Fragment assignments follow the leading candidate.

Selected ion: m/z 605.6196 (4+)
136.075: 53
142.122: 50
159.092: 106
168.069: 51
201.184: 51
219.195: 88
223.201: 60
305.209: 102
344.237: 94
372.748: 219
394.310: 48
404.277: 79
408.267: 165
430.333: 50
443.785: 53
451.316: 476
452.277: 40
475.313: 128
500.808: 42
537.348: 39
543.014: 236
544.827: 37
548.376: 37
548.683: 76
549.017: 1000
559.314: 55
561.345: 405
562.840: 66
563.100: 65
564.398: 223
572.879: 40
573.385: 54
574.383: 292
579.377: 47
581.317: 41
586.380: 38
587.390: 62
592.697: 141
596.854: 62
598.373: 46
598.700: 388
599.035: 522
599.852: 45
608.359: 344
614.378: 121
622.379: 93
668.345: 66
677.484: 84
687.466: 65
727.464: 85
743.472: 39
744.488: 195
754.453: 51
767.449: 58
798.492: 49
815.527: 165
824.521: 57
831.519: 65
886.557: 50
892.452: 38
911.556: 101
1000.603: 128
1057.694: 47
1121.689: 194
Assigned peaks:
mz,ion
451.316,y_1 +K(itraq8)
564.398,y_2 +L
677.484,y_3 +L
824.521,y_4 +M(ox)
911.556,y_5 +S
1121.689,y_7 +PL
561.345,y_7²⁺
767.449,y_12²⁺
404.277,b_1 +(itraq8)-V
475.313,b_2 +A
574.383,b_3 +V
687.466,b_4 +L
744.488,b_5 +G
815.527,b_6 +A
886.557,b_7 +A
1000.603,b_9 +GG
305.209,tag ion
ID: (itraq8)-VAVLGAAGGIGQPLSM(ox)LLK(itraq8) (99%)
Intensity explained: 35% | Cleavages seen: 14 of 18 | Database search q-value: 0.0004 | Protein: malate dehydrogenase (PTTT1_LOCUS33337, A0A8J9S8V5) | Taxon: Phaeodactylum tricornutum | Stretches of unproven order: I10-Q12, P13-L14

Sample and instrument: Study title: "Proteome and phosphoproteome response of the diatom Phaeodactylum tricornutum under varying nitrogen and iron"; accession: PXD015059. Biological source: Phaeodactylum tricornutum. Digestion enzyme: trypsin. Acquisition was done on LTQ Orbitrap Velos.